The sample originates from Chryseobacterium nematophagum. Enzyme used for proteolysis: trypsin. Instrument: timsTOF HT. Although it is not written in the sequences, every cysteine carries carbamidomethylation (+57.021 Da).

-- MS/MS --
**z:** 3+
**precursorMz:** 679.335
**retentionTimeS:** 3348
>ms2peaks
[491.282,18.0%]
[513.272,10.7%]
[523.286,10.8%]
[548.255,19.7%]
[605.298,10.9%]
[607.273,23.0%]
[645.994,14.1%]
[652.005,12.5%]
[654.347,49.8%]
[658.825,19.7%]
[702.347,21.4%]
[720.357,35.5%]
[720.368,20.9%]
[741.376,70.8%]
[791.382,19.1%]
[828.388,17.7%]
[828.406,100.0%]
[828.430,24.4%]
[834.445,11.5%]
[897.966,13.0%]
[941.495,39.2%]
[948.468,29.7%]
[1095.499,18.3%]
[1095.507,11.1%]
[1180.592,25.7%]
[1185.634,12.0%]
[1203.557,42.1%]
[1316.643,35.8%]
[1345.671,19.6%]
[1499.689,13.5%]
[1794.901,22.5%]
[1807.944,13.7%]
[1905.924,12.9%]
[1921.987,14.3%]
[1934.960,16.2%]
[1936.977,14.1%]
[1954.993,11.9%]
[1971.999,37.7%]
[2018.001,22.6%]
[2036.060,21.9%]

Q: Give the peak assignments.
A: 491.28 (y5); 654.35 (y6); 741.38 (y7); 828.41 (y8); 941.50 (y9); 1203.56 (y11); 1316.64 (y12); 658.83 (y12++); 607.27 (b5); 720.36 (b6); 948.47 (b8); 1095.50 (b9); 548.26 (b9++); 702.35 (b6-H2O)

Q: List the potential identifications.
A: EKDAYILDM[+15.9949]LSSYLSSGK
Chance of being right: 99%

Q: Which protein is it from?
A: Insulinase family protein (D1631_15235, A0A3M7THZ9), residues 277 to 294; the same sequence is also encoded elsewhere (other genes: 1).